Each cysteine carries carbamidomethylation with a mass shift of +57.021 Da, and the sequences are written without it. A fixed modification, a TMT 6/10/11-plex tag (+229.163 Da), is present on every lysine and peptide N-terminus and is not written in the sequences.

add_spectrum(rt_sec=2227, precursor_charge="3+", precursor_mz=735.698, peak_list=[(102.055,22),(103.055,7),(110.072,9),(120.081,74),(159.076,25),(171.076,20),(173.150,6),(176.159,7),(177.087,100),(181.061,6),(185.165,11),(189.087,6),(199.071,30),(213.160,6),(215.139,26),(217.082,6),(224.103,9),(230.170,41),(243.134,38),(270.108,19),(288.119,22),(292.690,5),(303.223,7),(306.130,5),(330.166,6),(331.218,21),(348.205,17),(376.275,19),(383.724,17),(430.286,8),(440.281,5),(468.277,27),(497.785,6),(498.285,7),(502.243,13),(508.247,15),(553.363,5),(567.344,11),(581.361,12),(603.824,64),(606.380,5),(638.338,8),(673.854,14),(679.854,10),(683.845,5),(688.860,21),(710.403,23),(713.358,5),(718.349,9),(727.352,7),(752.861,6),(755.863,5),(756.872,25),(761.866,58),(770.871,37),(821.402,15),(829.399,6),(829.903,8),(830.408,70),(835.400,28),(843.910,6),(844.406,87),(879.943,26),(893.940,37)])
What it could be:
* THIEQRPDCSSFVIESA, probability 99%
Formula: C91[13C]4H150N25[15N]O32S
Calculated mass: 2204.0735 Da
Intensity explained: 69%
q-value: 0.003
Protein match: Myosin-binding protein C, fast-type (Mybpc2, Q5XKE0)
Residues: 587-603
Species: Mus musculus
Measured neutral mass: 2204.072 Da
Fragment assignments:
ion	m/z
y2	177.087
b12++	844.406
Imm-F	120.081
b8++	603.824
b11-H2O++	761.866
tag ion	230.170
int(IE)	243.134
b13++	893.940
b11++	770.871
int(ES-H2O)	199.071
b12-H2O++	835.400
b2	468.277
int(IE-CO)	215.139
y2-H2O	159.076
b4	710.403
Imm-E	102.055
y3-H2O	288.119
b1	331.218
y8-H2O	821.402
b3	581.361
int(VI-CO)	185.165
Imm-H	110.072
b10-H2O++	718.349
b10++	727.352
a1	303.223
b6++ 13C	498.285
int(ES)	217.082
int(ES-CO)	189.087
int(VI)	213.160
int(IES)	330.166
b6++	497.785
b9++	683.845
a3	553.363
a2	440.281
y3	306.130

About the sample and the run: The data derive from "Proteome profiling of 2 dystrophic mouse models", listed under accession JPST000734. Origin (species): Mus musculus. Conditions of this sample: strain: C57BL/6 background; material: tibialis anterior muscle; health: mixed: healthy and Duchenne muscular dystrophy models; multiplexed genotypes: wild type, mdx, mdx52 (3 mice each); fraction: IEF fraction 52. The protease here was trypsin. The instrument was Q Exactive, and the fragmentation method was HCD.